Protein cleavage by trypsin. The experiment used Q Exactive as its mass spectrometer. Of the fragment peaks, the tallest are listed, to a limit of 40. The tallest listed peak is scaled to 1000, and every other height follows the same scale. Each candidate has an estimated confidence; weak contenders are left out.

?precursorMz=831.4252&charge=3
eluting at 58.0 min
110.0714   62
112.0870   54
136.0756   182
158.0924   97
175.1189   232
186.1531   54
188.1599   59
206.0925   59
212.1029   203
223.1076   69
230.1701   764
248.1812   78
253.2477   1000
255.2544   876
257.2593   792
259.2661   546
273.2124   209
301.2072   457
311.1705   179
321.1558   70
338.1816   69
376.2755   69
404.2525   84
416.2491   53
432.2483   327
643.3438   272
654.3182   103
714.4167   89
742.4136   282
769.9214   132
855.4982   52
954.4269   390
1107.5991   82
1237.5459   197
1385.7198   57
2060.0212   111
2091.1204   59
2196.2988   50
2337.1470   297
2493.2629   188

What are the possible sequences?
- [TMT6plex]-AMPNVLMLRPADGNETAGSYR [0.99]

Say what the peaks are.
y1 +R: 175.1189
y2 +Y: 338.1816
y6: 654.3182
y9 +GNE: 954.4269
y12 +PAD: 1237.5459
b1 +[TMT6plex]-A: 301.2072
b2 +M: 432.2483
b4 +PN: 643.3438
b5 +V: 742.4136
b6 +L: 855.4982
b12++: 769.9214
y1-NH3: 158.0924
y2-NH3: 321.1558
a1: 273.2124
a2: 404.2525
a5: 714.4167
int. PNV: 311.1705
immonium R-NH3: 112.0870
immonium Y: 136.0756
intact tag: 230.1701

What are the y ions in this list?
y1, y2, y6, y9 and y12.

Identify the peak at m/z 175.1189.
The peak at m/z 175.1189 belongs to y1, i.e. the last residue (R), charge 1+.

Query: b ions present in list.
b1, b2, b4, b5, b6 and b12.